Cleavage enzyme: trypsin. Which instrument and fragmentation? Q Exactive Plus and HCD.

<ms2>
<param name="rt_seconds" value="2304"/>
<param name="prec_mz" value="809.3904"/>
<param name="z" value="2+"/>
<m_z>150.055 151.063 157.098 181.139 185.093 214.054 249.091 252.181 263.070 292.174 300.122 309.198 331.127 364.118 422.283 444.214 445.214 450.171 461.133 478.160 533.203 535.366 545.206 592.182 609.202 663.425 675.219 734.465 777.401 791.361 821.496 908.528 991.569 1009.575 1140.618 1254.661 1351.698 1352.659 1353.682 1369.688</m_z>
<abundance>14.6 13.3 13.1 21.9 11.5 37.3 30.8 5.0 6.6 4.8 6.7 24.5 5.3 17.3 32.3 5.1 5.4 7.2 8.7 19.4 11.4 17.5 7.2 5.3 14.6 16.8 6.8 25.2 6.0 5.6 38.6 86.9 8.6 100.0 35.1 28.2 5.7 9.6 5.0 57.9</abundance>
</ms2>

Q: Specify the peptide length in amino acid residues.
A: 14 residues in total.

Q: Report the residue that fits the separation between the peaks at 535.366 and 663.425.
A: The residue matching the gap of 128.059 is glutamine (Q), residue mass 128.059.

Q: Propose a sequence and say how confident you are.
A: TM[+15.9949]DNMTSSAQIIQR[+6.0201]
How sure: 0.99
Other contenders: n/a

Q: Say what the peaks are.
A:
m/z 181.14: y1
m/z 185.09: b2-CH4SO
m/z 249.09: b2
m/z 263.07: internal-M[+15.9949]D
m/z 292.17: y2-NH3
m/z 300.12: b3-CH4SO
m/z 309.20: y2
m/z 364.12: b3
m/z 422.28: y3
m/z 461.13: b4-NH3
m/z 478.16: b4
m/z 535.37: y4
m/z 545.21: b5-CH4SO
m/z 609.20: b5
m/z 663.43: y5
m/z 734.47: y6
m/z 821.50: y7
m/z 908.53: y8
m/z 991.57: y9-H2O
m/z 1009.58: y9
m/z 1140.62: y10
m/z 1254.66: y11
m/z 1352.66: y12-NH3
m/z 1369.69: y12

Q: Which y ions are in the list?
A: y1, y2, y3, y4, y5, y6, y7, y8, y9, y10, y11 and y12.

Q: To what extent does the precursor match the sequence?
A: Calc. m/z 809.3870, error +4.2 ppm.

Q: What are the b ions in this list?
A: b2, b3, b4 and b5.

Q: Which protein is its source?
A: RNA-binding protein 7 (RBM7, Q9Y580), residues 120 to 133.